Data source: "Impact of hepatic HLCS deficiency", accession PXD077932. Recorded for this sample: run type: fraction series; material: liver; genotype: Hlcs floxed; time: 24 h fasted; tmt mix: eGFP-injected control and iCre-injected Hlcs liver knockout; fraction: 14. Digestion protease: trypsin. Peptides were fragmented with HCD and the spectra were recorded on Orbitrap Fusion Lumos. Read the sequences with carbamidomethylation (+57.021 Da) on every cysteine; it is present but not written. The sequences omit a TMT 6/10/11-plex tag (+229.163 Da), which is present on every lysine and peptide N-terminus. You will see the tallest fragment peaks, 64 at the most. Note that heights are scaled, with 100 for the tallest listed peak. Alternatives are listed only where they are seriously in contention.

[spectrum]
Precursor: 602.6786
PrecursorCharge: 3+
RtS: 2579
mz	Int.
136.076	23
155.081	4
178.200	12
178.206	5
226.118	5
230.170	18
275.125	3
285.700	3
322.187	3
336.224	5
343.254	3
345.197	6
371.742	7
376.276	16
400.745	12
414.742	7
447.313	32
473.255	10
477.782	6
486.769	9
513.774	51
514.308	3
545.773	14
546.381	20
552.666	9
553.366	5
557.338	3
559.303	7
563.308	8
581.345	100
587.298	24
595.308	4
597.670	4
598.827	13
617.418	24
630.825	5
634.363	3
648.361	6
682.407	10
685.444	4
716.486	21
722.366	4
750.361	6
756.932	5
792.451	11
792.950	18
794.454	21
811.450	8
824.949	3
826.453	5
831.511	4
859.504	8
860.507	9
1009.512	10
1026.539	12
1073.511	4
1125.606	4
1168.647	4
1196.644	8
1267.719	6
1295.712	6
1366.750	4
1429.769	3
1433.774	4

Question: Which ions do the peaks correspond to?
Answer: y1 +K (376.28) | y2 +A (447.31) | y3 +V (546.38) | y4 +A (617.42) | y5 +V (716.49) | y6 +D (831.51) | b1 +L (343.25) | b3^2 +AR (285.70) | b5^2 +EE (414.74) | b7^2 +M[Oxidation]D (545.77) | b8^2 +V (595.31) | b9^2 +A (630.83) | b3-NH3 (553.37) | b4-NH3 (682.41) | b5-NH3 (811.45) | b7-CH4SO (1026.54) | b7-NH3 (1073.51) | b8-CH4SO (1125.61) | b9-CH4SO (1196.64) | b10-CH4SO (1295.71) | b11-CH4SO (1366.75) | prec-CH4SO^3 (581.35) | intact tag (230.17)

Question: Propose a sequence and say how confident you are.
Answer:
1. LAREEM[Oxidation]DVAVAK, secure

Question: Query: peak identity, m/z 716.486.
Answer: Ion: y5. m/z: 716.486. Corresponds to the last 5 residues (VAVAK), charge 1+.

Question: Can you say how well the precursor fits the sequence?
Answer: The mass error is +0.9 ppm, as the calculated m/z is 602.6780.